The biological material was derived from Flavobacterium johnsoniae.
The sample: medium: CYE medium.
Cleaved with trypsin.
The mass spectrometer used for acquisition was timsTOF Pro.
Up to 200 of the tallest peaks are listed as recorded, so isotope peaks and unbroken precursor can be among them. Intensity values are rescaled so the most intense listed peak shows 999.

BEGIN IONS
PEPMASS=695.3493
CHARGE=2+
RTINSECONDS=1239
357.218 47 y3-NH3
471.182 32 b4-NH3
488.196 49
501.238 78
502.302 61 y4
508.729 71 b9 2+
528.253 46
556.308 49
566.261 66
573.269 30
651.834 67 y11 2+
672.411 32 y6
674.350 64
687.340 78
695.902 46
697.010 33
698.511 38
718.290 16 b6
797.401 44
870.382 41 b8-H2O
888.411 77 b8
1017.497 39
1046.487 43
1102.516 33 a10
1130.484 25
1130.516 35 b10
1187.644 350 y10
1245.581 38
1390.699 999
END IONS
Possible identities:
1. SDERTEGLQNLK (99%)
Modifications: none
Elemental formula: C56H96N18O23
Calculated monoisotopic mass: 1388.6896 Da
Intensity explained: 33%
Backbone bonds with an ion: 6 of 11
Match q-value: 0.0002
Protein: Outer membrane receptor proteins, mostly Fe transport (SAMN05444388_102258, A0A1M5IUG1)
Protein's organism: Flavobacterium johnsoniae
Precursor neutral mass: 1388.684 Da